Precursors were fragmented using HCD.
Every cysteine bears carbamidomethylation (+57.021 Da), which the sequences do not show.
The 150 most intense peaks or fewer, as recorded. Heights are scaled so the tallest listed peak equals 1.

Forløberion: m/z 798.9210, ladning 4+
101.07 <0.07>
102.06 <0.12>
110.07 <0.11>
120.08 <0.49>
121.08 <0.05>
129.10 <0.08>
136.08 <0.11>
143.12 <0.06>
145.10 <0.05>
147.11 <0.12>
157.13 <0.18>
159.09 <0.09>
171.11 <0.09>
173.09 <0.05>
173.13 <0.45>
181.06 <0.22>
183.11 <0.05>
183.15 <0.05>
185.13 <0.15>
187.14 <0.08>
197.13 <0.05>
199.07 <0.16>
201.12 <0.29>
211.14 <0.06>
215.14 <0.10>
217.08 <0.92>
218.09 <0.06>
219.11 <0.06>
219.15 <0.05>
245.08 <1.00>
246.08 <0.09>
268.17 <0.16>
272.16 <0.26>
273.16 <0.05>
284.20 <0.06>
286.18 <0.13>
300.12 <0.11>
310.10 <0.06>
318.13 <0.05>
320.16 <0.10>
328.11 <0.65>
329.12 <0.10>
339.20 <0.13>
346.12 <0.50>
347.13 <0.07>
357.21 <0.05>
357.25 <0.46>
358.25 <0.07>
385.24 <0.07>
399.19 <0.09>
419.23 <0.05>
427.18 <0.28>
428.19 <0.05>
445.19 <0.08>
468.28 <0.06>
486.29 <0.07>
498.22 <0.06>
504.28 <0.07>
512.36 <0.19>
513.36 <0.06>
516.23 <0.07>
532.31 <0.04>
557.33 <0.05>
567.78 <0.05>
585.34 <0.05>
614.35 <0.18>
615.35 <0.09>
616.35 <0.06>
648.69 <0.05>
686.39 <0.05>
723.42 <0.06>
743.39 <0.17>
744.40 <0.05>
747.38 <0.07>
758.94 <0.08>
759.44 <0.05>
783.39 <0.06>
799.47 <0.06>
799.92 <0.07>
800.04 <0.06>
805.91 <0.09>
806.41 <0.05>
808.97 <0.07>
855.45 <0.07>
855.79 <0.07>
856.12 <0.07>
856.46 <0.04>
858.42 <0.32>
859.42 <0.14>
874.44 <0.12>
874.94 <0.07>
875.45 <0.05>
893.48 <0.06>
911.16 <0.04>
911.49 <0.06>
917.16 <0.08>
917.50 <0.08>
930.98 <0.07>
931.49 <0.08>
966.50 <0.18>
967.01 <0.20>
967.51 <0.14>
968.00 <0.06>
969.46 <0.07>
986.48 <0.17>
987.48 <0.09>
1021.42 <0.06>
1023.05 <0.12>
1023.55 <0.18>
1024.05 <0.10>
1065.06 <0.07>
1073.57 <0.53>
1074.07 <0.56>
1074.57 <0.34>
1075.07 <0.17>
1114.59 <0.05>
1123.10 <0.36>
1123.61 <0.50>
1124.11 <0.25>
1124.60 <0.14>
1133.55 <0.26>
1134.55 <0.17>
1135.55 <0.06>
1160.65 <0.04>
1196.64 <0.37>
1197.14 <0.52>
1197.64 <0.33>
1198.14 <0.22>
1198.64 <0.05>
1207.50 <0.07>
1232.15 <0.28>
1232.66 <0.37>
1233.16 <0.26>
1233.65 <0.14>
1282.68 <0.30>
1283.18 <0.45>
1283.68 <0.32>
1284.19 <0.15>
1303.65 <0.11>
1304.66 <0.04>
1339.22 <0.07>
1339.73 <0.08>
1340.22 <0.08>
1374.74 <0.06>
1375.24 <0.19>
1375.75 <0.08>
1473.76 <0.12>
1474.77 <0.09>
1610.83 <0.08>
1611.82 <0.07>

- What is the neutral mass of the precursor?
  3191.655 Da, found by subtracting 1.00728 from the m/z and multiplying the difference by 4.

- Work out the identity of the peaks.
  y1	147.11
y3	357.25
y4	486.29
y5	557.33
y6	614.35
y7	743.39
y8	858.42
y9	986.48
y10	1133.55
y12	1303.65
y14	1473.76
y15	1610.83
y15++	805.91
y16++	874.44
y17++	930.98
y18++	966.50
y19++	1023.05
y20++	1073.57
y21++	1123.10
y22++	1196.64
y23++	1232.15
y24++	1282.68
y24+++	855.45
y25++	1339.22
y26++	1374.74
b2	245.08
b3	346.12
b4	445.19
b5	516.23
y1-H2O	129.10
y4-H2O	468.28
y9-NH3	969.46
y20-NH3++	1065.06
y21-NH3++	1114.59
b3-H2O	328.11
b4-H2O	427.18
b5-H2O	498.22
b8-H2O	783.39
a2	217.08
a3	318.13
int. VA-CO	143.12
int. TA-CO	145.10
int. AL-CO	157.13
int. VA	171.11
int. TA	173.09
int. TV-CO	173.13
int. TV-H2O	183.11
int. PL-CO	183.15
int. AL	185.13
int. LT-CO	187.14
int. LT-H2O	197.13
int. TV	201.12
int. PL	211.14
int. LT	215.14
int. AF	219.11
int. ALT-H2O	268.17
int. TVA	272.16
int. VAL	284.20
int. ALT	286.18
int. TAF	320.16
int. ALTA	357.21
int. TVAL	385.24
int. TAFV	419.23
Q immonium	101.07
E immonium	102.06
H immonium	110.07
F immonium	120.08
F immonium M+1	121.08
a2 M+1	218.09
b2 M+1	246.08
int. TVA M+1	273.16
b3-H2O M+1	329.12
b3 M+1	347.13
y3 M+1	358.25
b4-H2O M+1	428.19
y7 M+1	744.40
y15++ M+1	806.41
y24+++ M+1	855.79
y24+++ M+2	856.12
y24+++ M+3	856.46
y8 M+1	859.42
y16++ M+1	874.94
y16++ M+2	875.45
y17++ M+1	931.49
y18++ M+1	967.01
y18++ M+2	967.51
y18++ M+3	968.00
y9 M+1	987.48
y19++ M+1	1023.55
y19++ M+2	1024.05
y20++ M+1	1074.07
y20++ M+2	1074.57
y20++ M+3	1075.07
y21++ M+1	1123.61
y21++ M+2	1124.11
y21++ M+3	1124.60
y10 M+1	1134.55
y10 M+2	1135.55
y22++ M+1	1197.14
y22++ M+2	1197.64
y22++ M+3	1198.14
y23++ M+1	1232.66
y23++ M+2	1233.16
y24++ M+1	1283.18
y24++ M+2	1283.68
y24++ M+3	1284.19
y12 M+1	1304.66
y14 M+1	1474.77

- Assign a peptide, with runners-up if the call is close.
  - DETVALTAFVTIALHHGLAVFQDEGAEPLK (almost certain)

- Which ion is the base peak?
  The ion observed at m/z 245.08 is b2. It represents the first 2 residues (DE), charge 1+.

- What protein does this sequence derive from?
  Complement C4-A (C4A, P0C0L4), residues 1136 to 1165; the same sequence is also encoded elsewhere (other genes: 1).